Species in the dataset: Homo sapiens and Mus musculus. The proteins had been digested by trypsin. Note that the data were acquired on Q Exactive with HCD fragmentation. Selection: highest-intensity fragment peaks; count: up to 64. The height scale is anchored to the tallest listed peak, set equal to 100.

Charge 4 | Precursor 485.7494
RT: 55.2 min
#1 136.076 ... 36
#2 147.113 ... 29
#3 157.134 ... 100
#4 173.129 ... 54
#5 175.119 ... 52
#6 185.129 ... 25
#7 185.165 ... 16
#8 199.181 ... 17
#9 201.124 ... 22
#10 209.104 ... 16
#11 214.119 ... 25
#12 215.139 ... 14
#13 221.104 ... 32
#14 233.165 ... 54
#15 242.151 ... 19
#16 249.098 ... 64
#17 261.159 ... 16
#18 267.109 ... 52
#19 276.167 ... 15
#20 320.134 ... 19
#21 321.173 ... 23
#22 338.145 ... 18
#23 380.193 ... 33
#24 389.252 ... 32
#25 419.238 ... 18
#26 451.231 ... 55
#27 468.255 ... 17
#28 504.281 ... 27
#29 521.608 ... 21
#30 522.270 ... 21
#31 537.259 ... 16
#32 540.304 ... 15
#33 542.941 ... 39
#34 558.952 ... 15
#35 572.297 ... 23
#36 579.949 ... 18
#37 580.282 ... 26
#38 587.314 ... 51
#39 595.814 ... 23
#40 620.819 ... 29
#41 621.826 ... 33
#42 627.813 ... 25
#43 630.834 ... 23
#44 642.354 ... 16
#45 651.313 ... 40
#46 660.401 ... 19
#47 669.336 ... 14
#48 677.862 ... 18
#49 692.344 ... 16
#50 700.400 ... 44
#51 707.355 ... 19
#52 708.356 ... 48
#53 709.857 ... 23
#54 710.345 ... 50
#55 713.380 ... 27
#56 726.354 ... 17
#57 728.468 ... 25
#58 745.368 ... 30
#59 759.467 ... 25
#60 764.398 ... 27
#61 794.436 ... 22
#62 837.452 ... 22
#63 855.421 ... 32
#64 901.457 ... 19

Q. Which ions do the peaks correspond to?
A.
y1: 175.12
y2: 276.17
y3: 389.25
y4: 504.28
y5: 651.31
y6: 764.40
y7: 901.46
y9++: 572.30
y11++: 709.86
y13+++: 542.94
b2: 185.13
b4: 451.23
b5: 522.27
b6: 669.34
y5-CH4SO: 587.31
y6-CH4SO: 700.40
y10-NH3++: 627.81
y11-CH4SO++: 677.86
b10-NH3++: 580.28
b12-NH3++: 710.35
a2: 157.13
int. EHA-H2O: 320.13
int. EHA: 338.15
int. LEH: 380.19

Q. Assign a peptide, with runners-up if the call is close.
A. ALEHAFQLEHIM[Oxidation]DLTR (prob. 99%)

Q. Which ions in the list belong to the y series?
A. y1, y2, y3, y4, y5, y6, y7, y9, y11 and y13.

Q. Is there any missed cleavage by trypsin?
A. Zero missed sites.

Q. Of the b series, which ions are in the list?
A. b2, b4, b5 and b6.